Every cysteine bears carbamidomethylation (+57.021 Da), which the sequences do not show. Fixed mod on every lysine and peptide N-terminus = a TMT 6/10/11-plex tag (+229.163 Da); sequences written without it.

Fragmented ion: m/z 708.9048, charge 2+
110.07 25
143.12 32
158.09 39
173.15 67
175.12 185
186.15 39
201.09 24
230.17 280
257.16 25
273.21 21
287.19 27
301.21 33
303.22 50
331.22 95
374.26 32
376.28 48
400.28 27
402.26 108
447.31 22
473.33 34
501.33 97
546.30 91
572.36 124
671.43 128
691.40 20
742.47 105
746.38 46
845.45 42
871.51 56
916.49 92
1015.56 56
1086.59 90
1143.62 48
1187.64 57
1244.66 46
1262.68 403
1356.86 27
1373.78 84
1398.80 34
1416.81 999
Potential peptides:
  TAVAVAESNAVR 99%
Share of listed intensity explained: 74% | Cleavages seen: 9 of 11 | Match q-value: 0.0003 | From protein: Malic enzyme (NADP) (maeB, Q0KCX7) | Peptide ends: one end was not made by the enzyme | Stretches of unproven order: S8-A10
Explained peaks: 158.09 = y1-17 | 175.12 = y1 | 201.09 = int. AE | 230.17 = cleaved tag | 257.16 = y2-17 | 303.22 = a1 | 331.22 = b1 | 374.26 = a2 | 402.26 = b2 | 473.33 = a3 | 501.33 = b3 | 546.30 = y5 | 572.36 = b4 | 671.43 = b5 | 742.47 = b6 | 746.38 = y7 | 845.45 = y8 | 871.51 = b7 | 916.49 = y9 | 1015.56 = y10 | 1086.59 = y11 | 1143.62 = b10 | 1416.81 = parent

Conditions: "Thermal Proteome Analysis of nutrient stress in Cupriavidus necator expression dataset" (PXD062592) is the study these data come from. Organism of origin: Cupriavidus necator H16. Sample details: strain: H16; material: cells. Proteolysis was carried out with trypsin. Analysis was carried out on Q Exactive. The software merged each recognised isotope cluster into one peak at charge 1.